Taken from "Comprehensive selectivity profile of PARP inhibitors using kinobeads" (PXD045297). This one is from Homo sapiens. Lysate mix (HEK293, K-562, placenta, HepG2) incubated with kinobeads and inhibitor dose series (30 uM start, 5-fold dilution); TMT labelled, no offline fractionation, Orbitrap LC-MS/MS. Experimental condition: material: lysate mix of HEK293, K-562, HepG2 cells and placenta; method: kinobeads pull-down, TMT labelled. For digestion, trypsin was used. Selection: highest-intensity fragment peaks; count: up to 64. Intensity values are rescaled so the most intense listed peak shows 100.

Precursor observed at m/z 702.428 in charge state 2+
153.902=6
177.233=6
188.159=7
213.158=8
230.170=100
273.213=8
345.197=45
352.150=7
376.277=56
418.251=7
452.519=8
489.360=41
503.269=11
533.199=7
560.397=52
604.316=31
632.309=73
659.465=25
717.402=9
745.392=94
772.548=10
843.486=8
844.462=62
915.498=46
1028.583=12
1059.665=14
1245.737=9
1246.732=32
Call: (+229.16)-DTGELVALK(+229.16) (confidence 0.99)
Elemental formula: C57[13C]8H112N12[15N]2O19 | Matched intensity: 88% | Protein's organism: Homo sapiens
Identified fragments: LV internal 213.16 | cleaved tag 230.17 | b1+ 345.20 | y1+ 376.28 | a2+ 418.25 | y2+ 489.36 | b3+ 503.27 | y3+ 560.40 | a4+ 604.32 | b4+ 632.31 | y4+ 659.47 | a5+ 717.40 | b5+ 745.39 | y5+ 772.55 | b6+ 844.46 | b7+ 915.50 | b8+ 1028.58 | y8+ 1059.67